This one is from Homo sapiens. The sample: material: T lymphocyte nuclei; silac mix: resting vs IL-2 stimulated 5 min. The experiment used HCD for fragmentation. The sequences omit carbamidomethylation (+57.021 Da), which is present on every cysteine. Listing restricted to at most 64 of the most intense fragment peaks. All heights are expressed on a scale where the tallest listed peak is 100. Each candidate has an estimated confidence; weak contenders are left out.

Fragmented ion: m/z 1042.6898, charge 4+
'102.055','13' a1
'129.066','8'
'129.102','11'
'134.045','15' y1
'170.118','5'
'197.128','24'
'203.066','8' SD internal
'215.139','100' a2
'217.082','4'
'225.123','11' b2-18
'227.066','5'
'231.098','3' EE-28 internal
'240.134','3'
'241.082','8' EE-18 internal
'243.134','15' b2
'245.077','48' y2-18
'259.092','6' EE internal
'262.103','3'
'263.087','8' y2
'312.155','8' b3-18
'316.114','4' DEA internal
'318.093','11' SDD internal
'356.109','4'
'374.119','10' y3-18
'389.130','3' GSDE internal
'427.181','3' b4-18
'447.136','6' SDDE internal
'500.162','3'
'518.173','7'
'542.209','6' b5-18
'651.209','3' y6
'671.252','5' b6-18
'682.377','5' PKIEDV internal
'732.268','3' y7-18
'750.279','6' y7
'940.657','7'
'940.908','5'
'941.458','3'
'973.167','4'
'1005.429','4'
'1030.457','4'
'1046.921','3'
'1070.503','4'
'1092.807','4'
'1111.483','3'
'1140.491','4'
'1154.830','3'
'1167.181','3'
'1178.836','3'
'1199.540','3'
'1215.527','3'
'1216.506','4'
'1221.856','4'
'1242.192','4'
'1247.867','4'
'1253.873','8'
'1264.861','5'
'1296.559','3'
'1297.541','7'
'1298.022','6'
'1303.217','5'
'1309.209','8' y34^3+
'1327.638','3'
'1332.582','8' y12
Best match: EISDDEAEEEKGEKEEEDKDDEEKPKIEDVGSDEED [possible]